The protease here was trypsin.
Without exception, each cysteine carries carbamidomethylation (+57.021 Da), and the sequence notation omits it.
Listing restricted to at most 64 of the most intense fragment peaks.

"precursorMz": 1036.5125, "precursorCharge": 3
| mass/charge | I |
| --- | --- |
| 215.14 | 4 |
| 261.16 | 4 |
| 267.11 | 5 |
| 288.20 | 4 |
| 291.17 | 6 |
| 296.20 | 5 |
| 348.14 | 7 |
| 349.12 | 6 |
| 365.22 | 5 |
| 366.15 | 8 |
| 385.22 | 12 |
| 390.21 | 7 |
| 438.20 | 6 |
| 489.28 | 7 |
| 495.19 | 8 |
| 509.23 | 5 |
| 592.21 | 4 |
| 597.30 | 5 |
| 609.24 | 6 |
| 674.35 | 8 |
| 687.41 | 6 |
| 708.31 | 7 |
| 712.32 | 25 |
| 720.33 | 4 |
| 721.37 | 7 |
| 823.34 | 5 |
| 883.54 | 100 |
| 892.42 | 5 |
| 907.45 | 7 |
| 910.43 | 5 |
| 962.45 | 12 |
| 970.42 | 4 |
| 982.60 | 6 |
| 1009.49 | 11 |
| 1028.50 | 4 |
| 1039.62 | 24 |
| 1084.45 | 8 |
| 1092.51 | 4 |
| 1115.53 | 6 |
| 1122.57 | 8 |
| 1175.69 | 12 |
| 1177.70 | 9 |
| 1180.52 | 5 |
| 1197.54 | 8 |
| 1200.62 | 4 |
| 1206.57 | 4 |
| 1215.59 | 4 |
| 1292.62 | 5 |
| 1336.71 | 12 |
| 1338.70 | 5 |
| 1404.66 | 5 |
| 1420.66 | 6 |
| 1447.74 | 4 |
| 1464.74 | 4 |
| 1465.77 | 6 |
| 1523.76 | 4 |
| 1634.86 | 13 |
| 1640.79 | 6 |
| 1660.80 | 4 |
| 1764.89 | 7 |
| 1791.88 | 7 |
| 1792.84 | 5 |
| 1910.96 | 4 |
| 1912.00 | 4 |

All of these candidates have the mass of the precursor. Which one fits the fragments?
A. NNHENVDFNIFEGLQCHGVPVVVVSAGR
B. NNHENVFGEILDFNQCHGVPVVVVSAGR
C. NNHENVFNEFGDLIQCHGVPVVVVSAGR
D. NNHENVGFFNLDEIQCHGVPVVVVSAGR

A: NNHENVDFNIFEGLQCHGVPVVVVSAGR. A count of matched b and y ions gives 18 for A, 12 for B, 12 for C and 12 for D.

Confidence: secure
Explained peaks: 267.11 is HE internal; 296.20 is VPV internal; 348.14 is b3-H2O; 349.12 is b3-NH3; 366.15 is b3; 390.21 is y4; 489.28 is y5; 495.19 is b4; 592.21 is b5-NH3; 609.24 is b5; 687.41 is y7; 708.31 is b6; 823.34 is b7; 883.54 is y9; 970.42 is b8; 982.60 is y10; 1039.62 is y11; 1084.45 is b9; 1180.52 is b10-NH3; 1197.54 is b10; 1200.62 is y22++; 1336.71 is y13; 1447.74 is y14-NH3; 1634.86 is y16; 1910.96 is y18